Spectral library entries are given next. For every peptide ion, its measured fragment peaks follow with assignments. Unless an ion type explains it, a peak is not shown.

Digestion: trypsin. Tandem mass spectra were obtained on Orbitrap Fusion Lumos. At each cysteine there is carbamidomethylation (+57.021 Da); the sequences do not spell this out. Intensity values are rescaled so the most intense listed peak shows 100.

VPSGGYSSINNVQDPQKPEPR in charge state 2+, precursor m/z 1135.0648
136.075 2 Y immonium
169.133 3 a2
175.118 2 y1
185.091 1 PS internal
197.127 2 b2
226.118 2 PQ internal
242.112 1 PSG internal
255.145 3 y2-NH3
272.171 22 y2
299.134 3 PSGG internal
328.161 1 NNV internal
354.212 3 PQK internal
365.146 1 SGGY internal
398.201 1 b5
462.198 6 PSGGY internal
498.266 21 y4
533.272 6 a6
549.230 4 PSGGYS internal
561.264 3 b6
626.359 5 y5
630.288 1 b7-H2O
648.302 1 b7
717.323 3 b8-H2O
735.336 1 b8
820.413 1 a9
830.403 2 b9-H2O
834.450 4 y7-NH3
848.417 2 b9
851.471 100 y7
962.447 2 b10
966.503 4 y8
1059.489 3 b11-NH3
1076.511 9 b11
1094.557 8 y9
1158.530 1 b12-NH3
1175.570 3 b12
1193.608 5 y10
1307.661 5 y11
1404.691 3 y12-NH3
1418.646 4 b14
1421.716 14 y12
1534.788 3 y13
1621.829 3 y14
1708.855 3 y15
2170.042 11 y20
2269.127 22 precursor
Chance of being right: 99%

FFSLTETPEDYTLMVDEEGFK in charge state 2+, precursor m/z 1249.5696
120.081 81 F immonium
130.086 9 y1-NH3
147.112 12 y1
213.087 14 TE-H2O internal
215.139 12 LT internal
231.097 23 TE internal
235.107 14 FS internal
267.149 61 a2
284.160 35 SLT-H2O internal
295.144 62 b2
302.170 10 SLT internal
314.135 12 TET-H2O internal
332.143 14 TET internal
342.130 44 PED internal
351.202 34 y3
364.165 100 b3-H2O
382.175 44 b3
480.245 24 y4
505.189 15 PEDY internal
609.284 58 y5
719.318 32 PEDYTL internal
724.312 57 y6
823.384 55 y7
954.421 78 y8
1067.498 47 y9
1331.627 25 y11
1446.642 15 y12
1672.740 50 y14
Chance of being right: 99%

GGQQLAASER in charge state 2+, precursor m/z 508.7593
101.071 21 Q immonium
115.050 10 b2
158.092 4 y1-NH3
175.119 23 y1
186.086 5 GQ internal
215.113 4 a3
243.109 18 b3
257.123 7 QQ internal
304.162 5 y2
354.139 4 b4-NH3
371.166 5 b4
378.703 6 y7-H2O^2
391.192 18 y3
442.730 14 y8-H2O^2
462.230 39 y4
533.266 100 y5
646.351 68 y6
757.382 11 y7-NH3
774.407 48 y7
Chance of being right: 99%

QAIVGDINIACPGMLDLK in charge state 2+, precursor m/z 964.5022
129.102 4 y1-H2O
147.112 6 y1
155.081 12 PG internal
172.108 18 a2
182.092 16 b2-H2O
183.076 5 b2-NH3
200.103 43 b2
228.134 9 IN internal
260.197 12 y2
272.124 16 VGD internal
285.188 4 a3
295.176 13 b3-H2O
296.159 17 b3-NH3
299.170 4 NIA internal
313.186 56 b3
341.219 3 INI internal
357.213 4 y3-H2O
375.223 10 y3
385.207 6 IVGD internal
394.244 7 b4-H2O
395.228 9 b4-NH3
399.206 6 PGML internal
400.181 5 GDIN internal
412.254 5 b4
452.250 3 b5-NH3
488.306 10 y4
514.231 35 PGMLD internal
566.292 11 b6-H2O
567.281 9 b6-NH3
584.304 7 b6
619.343 4 y5
627.318 6 PGMLDL internal
676.372 6 y6
755.409 9 y7-H2O
773.421 100 y7
793.415 7 b8-H2O
907.485 5 b9-NH3
915.447 4 y8-H2O
916.430 4 y8-NH3
933.450 28 y8
1004.487 41 y9
1117.571 11 y10
1231.615 22 y11
1344.696 10 y12
1516.754 13 y14
1615.815 8 y15
Chance of being right: 99%

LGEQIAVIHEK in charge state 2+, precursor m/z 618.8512
101.071 7 Q immonium
102.055 8 E immonium
110.071 7 H immonium
129.102 13 y1-H2O
130.086 7 y1-NH3
143.118 5 a2
147.113 17 y1
171.113 19 b2
187.071 13 GE internal
240.097 11 EQ-H2O internal
251.150 6 IH internal
258.108 14 EQ internal
258.145 8 y2-H2O
267.108 12 HE internal
276.155 10 y2
300.155 19 b3
315.130 24 GEQ internal
380.192 6 IHE internal
400.215 6 a4
413.213 53 y3
421.255 10 AVIH internal
428.213 29 b4
460.271 10 y8-H2O^2
513.303 8 a5
526.302 54 y4
541.297 6 b5
608.343 15 y5-NH3
625.366 28 y5
696.403 100 y6
711.401 5 b7
809.487 53 y7
920.521 30 y8-NH3
937.547 21 y8
1048.580 6 y9-H2O
1066.582 6 y9
1090.594 6 b10
1123.611 28 y10
Chance of being right: 99%